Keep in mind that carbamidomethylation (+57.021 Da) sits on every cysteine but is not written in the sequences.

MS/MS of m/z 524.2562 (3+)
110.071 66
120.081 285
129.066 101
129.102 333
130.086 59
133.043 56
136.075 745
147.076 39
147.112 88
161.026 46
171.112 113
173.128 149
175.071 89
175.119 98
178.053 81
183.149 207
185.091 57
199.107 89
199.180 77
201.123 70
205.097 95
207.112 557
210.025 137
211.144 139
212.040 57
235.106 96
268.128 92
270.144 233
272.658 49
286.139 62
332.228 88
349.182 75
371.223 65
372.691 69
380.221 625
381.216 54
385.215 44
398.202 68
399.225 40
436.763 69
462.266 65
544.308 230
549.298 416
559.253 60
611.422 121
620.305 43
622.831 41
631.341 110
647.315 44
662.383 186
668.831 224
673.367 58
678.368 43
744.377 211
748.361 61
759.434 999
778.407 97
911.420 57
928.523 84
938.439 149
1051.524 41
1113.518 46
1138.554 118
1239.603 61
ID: AYPTSICFSPDGKK 0.99
Observed mass: 1569.747 Da
Order not shown by the fragments: A1-Y2, P10-D11, G12-K13
Explained peaks: 147.112 (y1) | 332.228 (y3) | 544.308 (y5) | 272.658 (y5 2+) | 631.341 (y6) | 778.407 (y7) | 938.439 (y8) | 1051.524 (y9) | 1138.554 (y10) | 1239.603 (y11) | 620.305 (y11 2+) | 668.831 (y12 2+) | 235.106 (b2) | 129.102 (y1-H2O) | 130.086 (y1-NH3) | 207.112 (a2) | 268.128 (internal PTS-H2O) | 286.139 (internal PTS) | 398.202 (internal PDGK) | 399.225 (internal PTSI) | 559.253 (internal PTSIC) | 120.081 (imm(F)) | 133.043 (imm(C(cam))) | 136.075 (imm(Y))

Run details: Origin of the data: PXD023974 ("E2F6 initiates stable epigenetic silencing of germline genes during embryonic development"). The material is from Mus musculus. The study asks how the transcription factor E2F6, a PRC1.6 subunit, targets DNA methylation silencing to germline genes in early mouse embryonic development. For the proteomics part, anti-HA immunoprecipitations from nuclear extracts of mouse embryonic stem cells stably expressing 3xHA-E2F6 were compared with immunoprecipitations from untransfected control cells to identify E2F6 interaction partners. Experimental condition: strain: E14TG2a embryonic stem cells; material: nuclear extract; genotype: 3xHA-E2F6 expressing; treatment: anti-HA immunoprecipitation. Recorded on Q Exactive Plus.